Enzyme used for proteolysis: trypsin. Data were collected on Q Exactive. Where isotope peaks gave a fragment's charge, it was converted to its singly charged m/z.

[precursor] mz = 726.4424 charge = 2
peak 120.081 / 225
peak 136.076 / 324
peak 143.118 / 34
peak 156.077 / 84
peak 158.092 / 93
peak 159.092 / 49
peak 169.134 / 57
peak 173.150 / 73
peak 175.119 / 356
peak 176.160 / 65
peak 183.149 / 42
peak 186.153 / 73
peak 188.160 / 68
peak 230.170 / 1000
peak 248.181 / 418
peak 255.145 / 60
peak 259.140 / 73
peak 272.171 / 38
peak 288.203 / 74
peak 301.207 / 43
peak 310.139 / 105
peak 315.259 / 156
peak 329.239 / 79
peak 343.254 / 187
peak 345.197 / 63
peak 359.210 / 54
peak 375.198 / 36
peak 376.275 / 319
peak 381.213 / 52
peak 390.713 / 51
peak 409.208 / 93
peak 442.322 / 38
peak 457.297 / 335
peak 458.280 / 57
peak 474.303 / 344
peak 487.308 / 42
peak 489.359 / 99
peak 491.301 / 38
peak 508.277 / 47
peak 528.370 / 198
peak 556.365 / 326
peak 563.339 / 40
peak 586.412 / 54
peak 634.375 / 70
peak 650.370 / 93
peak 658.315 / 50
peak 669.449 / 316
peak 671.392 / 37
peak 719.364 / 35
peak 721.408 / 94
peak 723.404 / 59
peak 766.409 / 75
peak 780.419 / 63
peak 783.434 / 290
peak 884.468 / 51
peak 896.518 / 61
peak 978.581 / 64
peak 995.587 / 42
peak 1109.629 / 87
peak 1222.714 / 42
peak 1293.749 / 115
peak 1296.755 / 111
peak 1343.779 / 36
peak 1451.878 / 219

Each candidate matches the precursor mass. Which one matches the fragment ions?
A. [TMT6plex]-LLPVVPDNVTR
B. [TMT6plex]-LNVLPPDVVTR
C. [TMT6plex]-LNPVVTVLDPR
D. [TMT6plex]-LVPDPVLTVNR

B, i.e. [TMT6plex]-LNVLPPDVVTR.

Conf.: confident
Identified fragments:
175.119  y1
474.303  y4
783.434  y7
896.518  y8
995.587  y9
1109.629  y10
343.254  b1
457.297  b2
556.365  b3
669.449  b4
978.581  b7
158.092  y1-NH3
259.140  y2-NH3
766.409  y7-NH3
315.259  a1
528.370  a3
1451.878  p
310.139  internal PPD
409.208  internal PPDV
508.277  internal PPDVV
230.170  cleaved tag